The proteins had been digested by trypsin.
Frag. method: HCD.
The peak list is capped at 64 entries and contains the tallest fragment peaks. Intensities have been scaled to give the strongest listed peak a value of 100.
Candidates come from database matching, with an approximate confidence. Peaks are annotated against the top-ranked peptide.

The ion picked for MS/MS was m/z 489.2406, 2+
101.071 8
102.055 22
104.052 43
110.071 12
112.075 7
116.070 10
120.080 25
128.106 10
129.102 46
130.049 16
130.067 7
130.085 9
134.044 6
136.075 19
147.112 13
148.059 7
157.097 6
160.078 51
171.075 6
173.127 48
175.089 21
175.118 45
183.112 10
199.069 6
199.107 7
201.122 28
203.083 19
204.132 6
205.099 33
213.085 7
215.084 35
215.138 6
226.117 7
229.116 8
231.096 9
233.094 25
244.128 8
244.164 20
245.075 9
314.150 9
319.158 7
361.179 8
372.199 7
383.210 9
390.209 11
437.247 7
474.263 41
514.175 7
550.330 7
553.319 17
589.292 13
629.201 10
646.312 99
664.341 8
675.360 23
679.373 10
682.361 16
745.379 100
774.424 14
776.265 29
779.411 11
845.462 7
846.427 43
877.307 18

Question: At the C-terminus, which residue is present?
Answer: R, that is, arginine.

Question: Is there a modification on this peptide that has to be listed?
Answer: None.

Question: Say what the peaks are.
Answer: {"y7": 745.379, "y6": 646.312, "internal TV-CO": 173.127, "internal VG-CO": 129.102, "y1": 175.118, "y8": 846.427, "immonium M": 104.052, "y4": 474.263, "b2-H2O": 215.084, "a2": 205.099, "internal TV": 201.122, "b2": 233.094, "y5": 589.292, "internal TV-H2O": 183.112, "b3-H2O": 314.150, "y3": 361.179, "internal DL": 229.116, "internal VG": 157.097}

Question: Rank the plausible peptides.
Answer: MTVGDLADR (prob. 99%)

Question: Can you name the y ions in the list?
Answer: y1, y3, y4, y5, y6, y7 and y8.